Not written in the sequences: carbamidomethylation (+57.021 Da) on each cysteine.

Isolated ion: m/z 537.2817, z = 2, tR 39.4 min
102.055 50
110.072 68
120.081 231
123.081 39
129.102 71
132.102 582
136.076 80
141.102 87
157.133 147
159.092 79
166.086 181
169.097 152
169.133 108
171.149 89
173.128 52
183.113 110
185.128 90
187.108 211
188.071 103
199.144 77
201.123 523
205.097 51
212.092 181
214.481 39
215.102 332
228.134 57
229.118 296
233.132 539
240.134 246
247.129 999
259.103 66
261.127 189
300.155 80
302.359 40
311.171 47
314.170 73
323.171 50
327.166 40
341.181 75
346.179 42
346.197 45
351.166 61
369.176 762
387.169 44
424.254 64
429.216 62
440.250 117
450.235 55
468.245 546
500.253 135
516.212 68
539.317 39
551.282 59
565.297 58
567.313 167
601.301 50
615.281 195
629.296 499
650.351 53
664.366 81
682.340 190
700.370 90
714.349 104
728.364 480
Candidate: M[Oxidation]IPAAEVVDL
Match confidence: 99%
Lower-ranked matches: -
PTMs: oxidation on M1 | Elemental formula: C47H80N10O16S | Precursor mass error: +1.3 ppm | Explained intensity: 57% | Bonds covered: 7 of 9 | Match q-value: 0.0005 | Precursor neutral mass: 1072.549 Da | Termini: one end was not made by the enzyme
Assignments:
* 102.055 = immonium E
* 132.102 = y1
* 229.118 = y2-H2O
* 233.132 = a2
* 240.134 = int PAA
* 247.129 = y2
* 261.127 = b2
* 300.155 = int AEV
* 314.170 = int VVD
* 346.197 = y3
* 369.176 = int PAAE
* 429.216 = b4
* 468.245 = int PAAEV
* 500.253 = b5
* 565.297 = b6-CH4SO
* 567.313 = int PAAEVV
* 601.301 = a6
* 629.296 = b6
* 664.366 = b7-CH4SO
* 700.370 = a7
* 728.364 = b7

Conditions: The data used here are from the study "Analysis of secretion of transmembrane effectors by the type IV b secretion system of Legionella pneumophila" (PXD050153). Sampled organism(s): Legionella pneumophila. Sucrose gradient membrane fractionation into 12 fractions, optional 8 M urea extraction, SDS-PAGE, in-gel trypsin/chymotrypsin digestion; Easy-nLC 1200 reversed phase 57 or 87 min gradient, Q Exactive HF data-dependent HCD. The enzyme used for digestion was trypsin. Fragmentation = HCD.